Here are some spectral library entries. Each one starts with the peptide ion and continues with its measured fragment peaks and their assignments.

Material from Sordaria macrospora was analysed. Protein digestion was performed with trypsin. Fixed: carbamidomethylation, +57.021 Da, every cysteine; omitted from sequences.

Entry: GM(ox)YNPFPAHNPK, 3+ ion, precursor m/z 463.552
1153.098 (I=1)
996.675 (I=1)
907.474 (I=14) <y8>
810.422 (I=4) <y7>
743.360 (I=1)
663.357 (I=100) <y6>
646.335 (I=3) <y6-NH3>
645.348 (I=2)
579.222 (I=12) <b5>
566.304 (I=8) <y5>
562.194 (I=9) <b5-NH3>
515.225 (I=10) <b5-CH4SO>
498.197 (I=4)
495.269 (I=10) <y4>
494.240 (I=1)
482.171 (I=18) <b4>
478.242 (I=1) <y4-NH3>
454.244 (I=5) <y8++>
425.146 (I=2) <M(ox)YN internal>
420.198 (I=22) <PAHN internal>
418.171 (I=12) <b4-CH4SO>
405.717 (I=1) <y7++>
403.172 (I=1)
392.204 (I=3)
375.172 (I=1)
368.128 (I=1) <b3>
359.173 (I=1) <NPF internal>
358.206 (I=8) <y3>
351.141 (I=11)
341.182 (I=3) <y3-NH3>
341.138 (I=1)
332.181 (I=10) <y6++>
323.144 (I=1) <AHN internal>
317.651 (I=2)
311.108 (I=1) <M(ox)Y internal>
306.156 (I=5) <PAH internal>
302.117 (I=1)
278.114 (I=11) <YN internal>
261.088 (I=1)
252.109 (I=10) <HN internal>
250.118 (I=3) <YN-CO internal>
245.128 (I=6) <PF internal>
244.166 (I=2) <y2>
233.092 (I=6)
217.133 (I=20) <PF-CO internal>
209.103 (I=2) <AH internal>
205.064 (I=18) <b2>
198.445 (I=1)
188.037 (I=17)
169.097 (I=1) <PA internal>
147.113 (I=2) <y1>
141.102 (I=2) <PA-CO internal>
141.066 (I=5) <b2-CH4SO>
136.076 (I=15) <imm Y>
129.102 (I=3) <y1-H2O>
126.442 (I=1)
124.039 (I=36)
120.081 (I=58) <imm F>
113.071 (I=4)
110.072 (I=7) <imm H>
Chance of being right: 99%

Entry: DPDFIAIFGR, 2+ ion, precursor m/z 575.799
980.490 (I=1)
938.509 (I=27) <y8>
913.341 (I=2)
833.446 (I=1)
823.480 (I=37) <y7>
733.372 (I=2)
732.378 (I=1)
713.481 (I=1)
677.430 (I=1)
676.415 (I=73) <y6>
659.296 (I=3)
618.348 (I=1)
588.270 (I=8) <b5>
563.331 (I=100) <y5>
560.271 (I=3) <a5>
546.306 (I=1) <y5-NH3>
544.267 (I=1)
542.256 (I=1)
492.292 (I=22) <y4>
483.224 (I=2)
475.183 (I=19) <b4>
447.185 (I=16) <a4>
445.243 (I=1)
429.176 (I=2)
379.209 (I=18) <y3>
376.186 (I=2) <DFI internal>
374.119 (I=1)
370.141 (I=2)
362.184 (I=9) <y3-NH3>
360.156 (I=10) <PDF internal>
332.198 (I=2) <FIA internal>
328.114 (I=69) <b3>
317.175 (I=3)
310.104 (I=10) <b3-H2O>
301.788 (I=2)
293.077 (I=4)
292.093 (I=2)
268.094 (I=3)
263.103 (I=4) <DF internal>
261.159 (I=1) <FI internal>
235.108 (I=7) <DF-CO internal>
233.166 (I=1) <FI-CO internal>
232.140 (I=6) <y2>
215.115 (I=2) <y2-NH3>
213.087 (I=31) <b2>
207.113 (I=8)
195.076 (I=3) <b2-H2O>
185.128 (I=2) <IA internal>
185.092 (I=23) <a2>
175.119 (I=5) <y1>
167.081 (I=2)
158.093 (I=2) <y1-NH3>
136.076 (I=4)
125.072 (I=1)
120.081 (I=9) <imm F>
88.040 (I=3) <a1>
86.097 (I=6) <imm L/I>
Chance of being right: 99%

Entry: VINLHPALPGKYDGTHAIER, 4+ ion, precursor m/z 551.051
1624.835 (I=41) <y15>
1345.653 (I=4)
1343.664 (I=100) <y12>
1326.627 (I=2) <y12-NH3>
1247.599 (I=4)
1246.611 (I=10) <y11>
1189.592 (I=3) <y10>
1061.497 (I=32) <y9>
981.494 (I=3)
898.435 (I=30) <y8>
894.460 (I=4)
858.523 (I=4) <b8>
842.440 (I=4)
813.423 (I=10)
783.409 (I=41) <y7>
781.383 (I=23)
759.444 (I=4)
758.394 (I=3)
745.431 (I=9) <b7>
740.389 (I=10)
729.375 (I=4)
726.388 (I=3) <y6>
694.351 (I=6)
646.362 (I=18)
625.343 (I=20) <y5>
607.319 (I=24)
595.306 (I=3) <y10++>
577.343 (I=6) <b5>
574.311 (I=28)
565.346 (I=20)
561.267 (I=7) <PGKYD internal>
549.349 (I=4) <a5>
533.281 (I=5)
510.266 (I=3)
488.282 (I=31) <y4>
478.277 (I=8) <INLH internal>
475.241 (I=3)
469.232 (I=11)
450.283 (I=4)
446.237 (I=5) <PGKY internal>
440.285 (I=2) <b4>
419.240 (I=3) <LHPA internal>
417.244 (I=12) <y3>
365.193 (I=33) <NLH internal>
348.171 (I=2)
347.182 (I=20)
341.218 (I=11) <INL internal>
327.203 (I=14) <b3>
304.162 (I=9) <y2>
288.146 (I=4)
282.181 (I=14) <PAL internal>
275.124 (I=6)
251.151 (I=9) <LH internal>
233.135 (I=5)
228.134 (I=8) <IN internal>
223.154 (I=3) <LH-CO internal>
213.160 (I=18) <b2>
200.139 (I=8) <IN-CO internal>
186.124 (I=8) <GK internal>
185.165 (I=77) <a2>
183.113 (I=3)
175.119 (I=16) <y1>
169.097 (I=34) <PA internal>
166.061 (I=3)
Chance of being right: 99%